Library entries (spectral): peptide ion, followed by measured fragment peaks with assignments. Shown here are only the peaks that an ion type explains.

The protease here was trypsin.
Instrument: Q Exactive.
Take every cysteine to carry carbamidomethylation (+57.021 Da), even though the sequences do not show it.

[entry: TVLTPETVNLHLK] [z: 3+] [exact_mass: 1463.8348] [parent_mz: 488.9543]
| MZ | Intensity % | assignment |
| :-: | :-: | :-: |
| 110.07 | 31 | Imm-H |
| 130.09 | 7 | y1-NH3 |
| 147.11 | 10 | y1 |
| 173.13 | 100 | a2 |
| 181.10 | 3 | int. TP-H2O |
| 187.14 | 9 | int. LT-CO |
| 199.11 | 19 | int. TP |
| 201.12 | 21 | b2 |
| 215.14 | 6 | int. LT |
| 223.16 | 5 | int. LH-CO |
| 227.10 | 14 | int. PE |
| 251.15 | 11 | int. LH |
| 260.20 | 6 | y2 |
| 310.14 | 6 | int. TPE-H2O |
| 315.17 | 2 | int. TVN |
| 328.15 | 7 | int. TPE |
| 364.23 | 2 | int. LHL |
| 365.19 | 6 | int. NLH |
| 397.26 | 13 | y3 |
| 510.34 | 3 | y4 |
| 541.27 | 3 | int. PETVN |
| 624.38 | 10 | y5 |
| 654.35 | 4 | int. PETVNL |
| 723.45 | 6 | y6 |
| 824.50 | 19 | y7 |
| 935.53 | 3 | y8-H2O |
| 953.55 | 9 | y8 |
| 1032.59 | 5 | y9-H2O |
| 1050.60 | 17 | y9 |
$$$$
Conf.: very high, 99%

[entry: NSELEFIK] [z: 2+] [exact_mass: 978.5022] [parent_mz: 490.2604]
| MZ | Intensity % | assignment |
| :-: | :-: | :-: |
| 102.05 | 20 | Imm-E |
| 120.08 | 100 | Imm-F |
| 129.10 | 58 | y1-H2O |
| 130.09 | 47 | y1-NH3 |
| 147.11 | 68 | y1 |
| 174.09 | 29 | a2 |
| 185.06 | 13 | b2-NH3 |
| 202.08 | 15 | b2 |
| 260.20 | 25 | y2 |
| 312.16 | 5 | int. SEL-H2O |
| 313.11 | 5 | b3-H2O |
| 330.17 | 4 | int. SEL |
| 331.12 | 5 | b3 |
| 354.17 | 4 | int. ELE-H2O |
| 372.18 | 7 | int. ELE |
| 390.20 | 21 | int. LEF |
| 407.27 | 23 | y3 |
| 518.30 | 17 | y4-H2O |
| 536.31 | 32 | y4 |
| 649.39 | 34 | y5 |
| 778.43 | 4 | y6 |
$$$$
Conf.: very high, 99%

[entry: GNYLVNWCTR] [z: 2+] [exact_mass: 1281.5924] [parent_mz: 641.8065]
| MZ | Intensity % | assignment |
| :-: | :-: | :-: |
| 136.08 | 100 | Imm-Y |
| 144.08 | 2 | a2 |
| 155.05 | 8 | b2-NH3 |
| 172.07 | 34 | b2 |
| 175.12 | 12 | y1 |
| 185.16 | 3 | int. LV-CO |
| 213.16 | 2 | int. LV |
| 214.12 | 3 | int. VN |
| 249.16 | 11 | int. YL-CO |
| 259.14 | 3 | y2-NH3 |
| 273.14 | 3 | int. NW-CO |
| 277.15 | 4 | int. YL |
| 301.13 | 4 | int. NW |
| 307.14 | 5 | a3 |
| 318.11 | 3 | b3-NH3 |
| 335.14 | 24 | b3 |
| 400.20 | 2 | int. VNW |
| 419.17 | 7 | y3-NH3 |
| 436.20 | 8 | y3 |
| 605.25 | 2 | y4-NH3 |
| 622.28 | 16 | y4 |
| 719.30 | 8 | y5-NH3 |
| 736.32 | 47 | y5 |
| 818.36 | 3 | y6-NH3 |
| 835.39 | 65 | y6 |
| 948.48 | 30 | y7 |
| 1111.53 | 6 | y8 |
$$$$
Conf.: very high, 99%